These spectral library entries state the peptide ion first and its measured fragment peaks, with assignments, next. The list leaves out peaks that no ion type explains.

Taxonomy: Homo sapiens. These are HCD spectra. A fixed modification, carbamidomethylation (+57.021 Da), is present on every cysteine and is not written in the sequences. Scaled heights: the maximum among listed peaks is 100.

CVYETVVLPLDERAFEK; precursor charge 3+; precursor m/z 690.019
102.055 6 immonium E
120.081 29 immonium F
129.102 13 y1-H2O
130.086 7 y1-NH3
133.043 13 a1
136.075 26 immonium Y
147.113 15 y1
173.128 6 int TV-CO
183.112 2 int TV-H2O
199.144 5 int VV
201.123 15 int TV
213.088 4 int ET-H2O
231.097 4 int ET
232.111 100 a2
260.106 37 b2
265.117 6 int YE-CO
293.112 10 int YE
300.191 12 int TVV
312.154 6 int ETV-H2O
330.166 3 int ETV
376.150 10 int YET-H2O
390.205 2 y6++
394.158 7 int YET
423.167 6 b3
429.233 2 int ETVV
493.228 5 int VYET
552.788 26 y9++
609.334 12 y10++
658.861 9 y11++
684.332 14 p-NH3+++
708.395 5 y12++
758.922 9 y13++
762.373 2 y6-NH3
779.405 9 y6
823.443 3 y14++
833.388 8 b7-H2O
894.420 2 y7
895.423 2 y7 iso1
904.974 15 y15++
1007.509 5 y8
1104.564 52 y9
1217.649 14 y10
1316.700 8 y11
Estimated probability: 0.99